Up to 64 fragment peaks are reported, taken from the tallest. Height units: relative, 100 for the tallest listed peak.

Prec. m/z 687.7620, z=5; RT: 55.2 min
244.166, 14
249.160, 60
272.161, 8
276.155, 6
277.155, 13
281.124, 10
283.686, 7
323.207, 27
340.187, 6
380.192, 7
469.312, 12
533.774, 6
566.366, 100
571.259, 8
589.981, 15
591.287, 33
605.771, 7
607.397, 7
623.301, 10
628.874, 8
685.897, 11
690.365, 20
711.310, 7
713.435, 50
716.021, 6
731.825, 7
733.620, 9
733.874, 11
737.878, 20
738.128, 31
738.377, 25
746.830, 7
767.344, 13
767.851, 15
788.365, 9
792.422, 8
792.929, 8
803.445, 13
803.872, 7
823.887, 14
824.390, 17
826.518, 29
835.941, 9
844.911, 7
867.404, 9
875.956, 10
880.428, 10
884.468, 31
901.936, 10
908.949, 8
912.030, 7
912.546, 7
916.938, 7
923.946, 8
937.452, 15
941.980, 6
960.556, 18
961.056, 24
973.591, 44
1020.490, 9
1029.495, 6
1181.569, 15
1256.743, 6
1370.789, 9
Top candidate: KTVAPSTC[Carbamidomethyl]SKPTC[Carbamidomethyl]PPPELLGGPSVFIFPPKPK
How sure: fairly confident, 90%
Mods: carbamidomethylation on C8 and carbamidomethylation on C13; Monoisotopic mass: 3433.8142 Da; Explained intensity: 45%; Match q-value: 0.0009; Measured neutral mass: 3433.774 Da; Specificity: one end was not made by the enzyme; Residues whose order the peaks leave open: K1-P5, S6-P14, P16-L19, P22-V24, P29-K30, P31-K32
Ions assigned:
244.166, 14 [y2]
249.160, 60 [b5(2+)]
272.161, 8 [internal TVA]
276.155, 6 [?]
277.155, 13 [?]
281.124, 10 [?]
283.686, 7 [y5(2+)]
323.207, 27 [internal PPK]
340.187, 6 [internal PEL]
380.192, 7 [?]
469.312, 12 [y4]
533.774, 6 [?]
566.366, 100 [y5]
571.259, 8 [?]
589.981, 15 [?]
591.287, 33 [?]
605.771, 7 [?]
607.397, 7 [?]
623.301, 10 [?]
628.874, 8 [y11(2+)]
685.897, 11 [y13(2+)]
690.365, 20 [?]
711.310, 7 [?]
713.435, 50 [y6]
716.021, 6 [?]
731.825, 7 [?]
733.620, 9 [?]
733.874, 11 [?]
737.878, 20 [?]
738.128, 31 [?]
738.377, 25 [?]
746.830, 7 [?]
767.344, 13 [?]
767.851, 15 [?]
788.365, 9 [?]
792.422, 8 [?]
792.929, 8 [?]
803.445, 13 [?]
803.872, 7 [?]
823.887, 14 [?]
824.390, 17 [?]
826.518, 29 [y7]
835.941, 9 [?]
844.911, 7 [?]
867.404, 9 [?]
875.956, 10 [?]
880.428, 10 [?]
884.468, 31 [?]
901.936, 10 [?]
908.949, 8 [?]
912.030, 7 [y17(2+)]
912.546, 7 [?]
916.938, 7 [?]
923.946, 8 [?]
937.452, 15 [?]
941.980, 6 [?]
960.556, 18 [y18(2+)]
961.056, 24 [y18(2+) 13C]
973.591, 44 [y8]
1020.490, 9 [?]
1029.495, 6 [?]
1181.569, 15 [?]
1256.743, 6 [y11]
1370.789, 9 [y13]

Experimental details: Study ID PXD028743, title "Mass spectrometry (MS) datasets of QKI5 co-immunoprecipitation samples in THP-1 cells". The sample was obtained from Homo sapiens. Sample details: strain: THP-1; material: nuclear lysate; treatment: anti-QKI5 immunoprecipitation. Proteolysis: trypsin. Fragmentation was carried out by HCD, with Q Exactive as the instrument.